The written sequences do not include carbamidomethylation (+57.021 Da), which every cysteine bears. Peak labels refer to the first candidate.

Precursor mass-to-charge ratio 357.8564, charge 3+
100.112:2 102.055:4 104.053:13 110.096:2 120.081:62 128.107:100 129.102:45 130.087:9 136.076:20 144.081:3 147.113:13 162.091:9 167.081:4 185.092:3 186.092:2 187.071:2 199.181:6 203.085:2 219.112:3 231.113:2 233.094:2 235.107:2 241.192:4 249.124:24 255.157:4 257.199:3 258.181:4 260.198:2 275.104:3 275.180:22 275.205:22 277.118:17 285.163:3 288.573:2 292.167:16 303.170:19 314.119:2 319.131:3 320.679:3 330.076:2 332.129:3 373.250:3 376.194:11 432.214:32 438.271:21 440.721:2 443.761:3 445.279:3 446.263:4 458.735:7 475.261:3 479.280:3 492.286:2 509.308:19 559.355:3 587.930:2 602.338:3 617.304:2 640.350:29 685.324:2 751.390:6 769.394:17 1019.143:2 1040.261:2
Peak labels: E immonium 102.06, M immonium 104.05, F immonium 120.08, a1 128.11, y1-H2O 129.10, y1-NH3 130.09, Y immonium 136.08, y1 147.11, MA internal 203.09, AY internal 235.11, FE-CO internal 249.12, y4(2+) 255.16, y2-H2O 257.20, y2-NH3 258.18, a2 275.18, y2 275.21, FE internal 277.12, b2-H2O 285.16, YK internal 292.17, b2 303.17, EMA-H2O internal 314.12, y5(2+) 320.68, EMA internal 332.13, y6-H2O(2+) 376.19, b3 432.21, y3 438.27, y7(2+) 458.74, y4-NH3 492.29, y4 509.31, y5 640.35, y6-H2O 751.39, y6 769.39
Candidate sequences:
#1 [+42.0106]-LFEMAYKK (0.99)
Molecular formula: C51H78N10O13S
Mass error: +0.3 ppm
Bond coverage: 7 of 7
Order not fixed by the main ion series: none

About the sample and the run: Organism(s): Homo sapiens. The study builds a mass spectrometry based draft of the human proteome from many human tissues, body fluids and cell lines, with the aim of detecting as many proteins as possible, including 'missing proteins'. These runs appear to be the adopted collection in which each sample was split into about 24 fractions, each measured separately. Digestion of the proteins employed trypsin. Precursors were fragmented using HCD.